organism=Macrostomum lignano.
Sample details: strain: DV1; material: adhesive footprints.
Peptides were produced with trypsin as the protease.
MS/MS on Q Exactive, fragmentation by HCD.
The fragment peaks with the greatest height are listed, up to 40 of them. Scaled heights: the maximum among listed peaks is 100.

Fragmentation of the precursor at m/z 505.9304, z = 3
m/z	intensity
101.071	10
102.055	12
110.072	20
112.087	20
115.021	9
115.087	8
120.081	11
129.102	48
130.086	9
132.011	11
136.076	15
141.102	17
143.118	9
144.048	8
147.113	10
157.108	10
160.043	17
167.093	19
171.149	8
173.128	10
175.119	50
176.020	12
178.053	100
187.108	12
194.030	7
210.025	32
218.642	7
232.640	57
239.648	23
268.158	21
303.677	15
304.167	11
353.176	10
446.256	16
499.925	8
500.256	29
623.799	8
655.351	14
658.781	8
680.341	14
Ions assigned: y1 +R 175.119, y3^2+ +FR 239.648, y4^2+ +E 304.167, y10^2+ 623.799, y11^2+ +I 680.341, b3^2+ +RIH[Carbamidomethyl] 232.640, b4^2+ +A 268.158, b5^2+ +A 303.677, y1-H2O 157.108, precursor-H2O^3+ 499.925, precursor-NH3^3+ 500.256, immonium E 102.055, immonium H 110.072, immonium R-NH3 112.087, immonium F 120.081
Leading candidate: RIH[Carbamidomethyl]AASSEEFRR (very likely)
Elemental formula: C63H102N24O20; Precursor mass error: -0.6 ppm; Bond coverage: 8 of 11; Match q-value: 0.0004; Observed mass: 1514.769 Da; Order not shown by the fragments: S6-E8, F10-R11